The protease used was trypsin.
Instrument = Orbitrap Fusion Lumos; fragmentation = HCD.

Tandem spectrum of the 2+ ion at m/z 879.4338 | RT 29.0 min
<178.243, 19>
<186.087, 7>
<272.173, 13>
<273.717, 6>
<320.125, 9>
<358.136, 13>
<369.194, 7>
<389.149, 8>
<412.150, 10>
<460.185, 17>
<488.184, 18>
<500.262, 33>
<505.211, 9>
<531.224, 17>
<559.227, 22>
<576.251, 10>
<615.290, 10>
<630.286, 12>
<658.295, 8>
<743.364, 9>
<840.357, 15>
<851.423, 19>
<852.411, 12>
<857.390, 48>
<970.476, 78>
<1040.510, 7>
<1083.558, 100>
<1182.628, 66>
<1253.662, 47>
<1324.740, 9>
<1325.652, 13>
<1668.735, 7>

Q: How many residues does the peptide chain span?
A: 16 residues.

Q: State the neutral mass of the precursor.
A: Mass (neutral) 1756.853 Da, computed as (m/z − 1.00728) × 2.

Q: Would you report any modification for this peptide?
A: No reportable modification.

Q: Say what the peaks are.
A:
272.173 y2 +PR
500.262 y4 +NN
615.290 y5 +D
857.390 y7 +NQ
970.476 y8 +I
1083.558 y9 +I
1182.628 y10 +V
1253.662 y11 +A
320.125 b3 +FGD
505.211 b5 +NA
576.251 b6 +A
369.194 y3-NH3
840.357 y7-NH3
488.184 b5-NH3
658.295 b7-NH3
186.087 NA internal
358.136 NQD internal

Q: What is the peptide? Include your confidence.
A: {"FGDNAAVIINQDNNPR": "near certain"}

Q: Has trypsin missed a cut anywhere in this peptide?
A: Zero missed sites.